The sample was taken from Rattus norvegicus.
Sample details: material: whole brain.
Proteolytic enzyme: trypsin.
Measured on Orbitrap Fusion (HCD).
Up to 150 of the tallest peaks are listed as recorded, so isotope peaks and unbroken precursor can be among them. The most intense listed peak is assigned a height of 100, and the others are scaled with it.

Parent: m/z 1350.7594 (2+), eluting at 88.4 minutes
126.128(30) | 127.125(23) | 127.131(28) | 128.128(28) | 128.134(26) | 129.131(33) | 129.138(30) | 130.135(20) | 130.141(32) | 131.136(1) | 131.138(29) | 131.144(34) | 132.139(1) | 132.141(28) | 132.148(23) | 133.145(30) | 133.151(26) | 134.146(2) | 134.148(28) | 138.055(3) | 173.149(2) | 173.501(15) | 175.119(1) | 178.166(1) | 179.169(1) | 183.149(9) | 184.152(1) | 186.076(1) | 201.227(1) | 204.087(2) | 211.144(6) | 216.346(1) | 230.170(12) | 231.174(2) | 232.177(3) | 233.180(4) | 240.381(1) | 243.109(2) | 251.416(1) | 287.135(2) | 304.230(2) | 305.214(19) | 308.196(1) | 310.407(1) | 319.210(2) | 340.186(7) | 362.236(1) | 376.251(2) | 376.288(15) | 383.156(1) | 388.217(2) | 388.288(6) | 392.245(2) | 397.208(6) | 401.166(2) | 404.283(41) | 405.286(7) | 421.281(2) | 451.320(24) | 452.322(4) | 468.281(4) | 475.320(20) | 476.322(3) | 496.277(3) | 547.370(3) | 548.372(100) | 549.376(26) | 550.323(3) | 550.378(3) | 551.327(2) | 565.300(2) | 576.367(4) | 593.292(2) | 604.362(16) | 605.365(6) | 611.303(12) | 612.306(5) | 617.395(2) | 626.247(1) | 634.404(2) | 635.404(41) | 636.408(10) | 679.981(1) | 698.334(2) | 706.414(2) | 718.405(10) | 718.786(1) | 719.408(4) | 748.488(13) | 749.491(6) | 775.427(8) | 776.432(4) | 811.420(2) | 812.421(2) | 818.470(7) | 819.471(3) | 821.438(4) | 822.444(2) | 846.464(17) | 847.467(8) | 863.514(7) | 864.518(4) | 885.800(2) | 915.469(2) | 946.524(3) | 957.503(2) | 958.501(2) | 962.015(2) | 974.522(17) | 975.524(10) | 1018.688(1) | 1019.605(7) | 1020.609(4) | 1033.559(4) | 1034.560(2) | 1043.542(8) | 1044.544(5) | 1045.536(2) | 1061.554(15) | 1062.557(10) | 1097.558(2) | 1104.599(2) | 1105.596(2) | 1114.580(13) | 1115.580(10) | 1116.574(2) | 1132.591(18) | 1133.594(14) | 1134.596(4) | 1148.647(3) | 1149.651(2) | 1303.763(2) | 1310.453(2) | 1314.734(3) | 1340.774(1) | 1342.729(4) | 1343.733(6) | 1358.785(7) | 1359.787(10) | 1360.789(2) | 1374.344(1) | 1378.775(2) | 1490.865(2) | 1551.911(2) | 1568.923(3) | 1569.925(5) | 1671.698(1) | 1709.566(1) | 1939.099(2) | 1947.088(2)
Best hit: [TMTpro]-VAENGAQSAPLPLEGVDISPK[TMTpro] [very high]
Modifications: a TMTpro tag on the N-terminus and a TMTpro tag on K21
Elemental formula: C107[13C]14H200N26[15N]4O38
Calculated mass: 2699.4991 Da
Precursor error: +1.9 ppm
Matched intensity: 89%
Backbone bonds with an ion: 17 of 20
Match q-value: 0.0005
Protein: Peptidyl-prolyl cis-trans isomerase FKBP4 (Fkbp4, Q9QVC8)
Location: 8-28
Species: Rattus norvegicus
Fragment matches: 126.128 (tag reporter) | 127.125 (tag reporter) | 127.131 (tag reporter) | 128.128 (tag reporter) | 128.134 (tag reporter) | 129.131 (tag reporter) | 129.138 (tag reporter) | 130.135 (tag reporter) | 130.141 (tag reporter) | 131.136 (tag reporter) | 131.138 (tag reporter) | 131.144 (tag reporter) | 132.139 (tag reporter) | 132.141 (tag reporter) | 132.148 (tag reporter) | 133.145 (tag reporter) | 133.151 (tag reporter) | 134.146 (tag reporter) | 134.148 (tag reporter) | 183.149 (PL-CO internal) | 184.152 (PL-CO internal+i) | 211.144 (PL internal) | 243.109 (NGA internal) | 287.135 (AQS internal) | 305.214 (intact tag) | 308.196 (PLP internal) | 340.186 (PLE internal) | 376.288 (a1) | 397.208 (PLEG internal) | 401.166 (EGVD internal) | 404.283 (b1) | 405.286 (b1+i) | 421.281 (PLPL internal) | 451.320 (y1) | 452.322 (y1+i) | 475.320 (b2) | 476.322 (b2+i) | 496.277 (PLEGV internal) | 548.372 (y2) | 549.376 (y2+i) | 550.323 (PLPLE internal) | 550.378 (y2+2i) | 551.327 (PLPLE internal+i) | 576.367 (a3) | 604.362 (b3) | 605.365 (b3+i) | 611.303 (PLEGVD internal) | 612.306 (PLEGVD internal+i) | 617.395 (y3-H2O) | 635.404 (y3) | 636.408 (y3+i) | 718.405 (b4) | 719.408 (b4+i) | 748.488 (y4) | 749.491 (y4+i) | 775.427 (b5) | 776.432 (b5+i) | 818.470 (a6) | 819.471 (a6+i) | 846.464 (b6) | 847.467 (b6+i) | 863.514 (y5) | 864.518 (y5+i) | 946.524 (a7) | 957.503 (b7-NH3) | 974.522 (b7) | 975.524 (b7+i) | 1019.605 (y7) | 1020.609 (y7+i) | 1033.559 (a8) | 1034.560 (a8+i) | 1043.542 (b8-H2O) | 1044.544 (b8-H2O+i) | 1061.554 (b8) | 1062.557 (b8+i) | 1104.599 (y19-H2O^2) | 1114.580 (b9-H2O) | 1115.580 (b9-H2O+i) | 1116.574 (b9-H2O+2i) | 1132.591 (b9) | 1133.594 (b9+i) | 1134.596 (b9+2i) | 1148.647 (y8) | 1149.651 (y8+i) | 1314.734 (a11) | 1340.774 (y10-H2O) | 1342.729 (b11) | 1343.733 (b11+i) | 1358.785 (y10) | 1359.787 (y10+i) | 1360.789 (y10+2i) | 1568.923 (y12)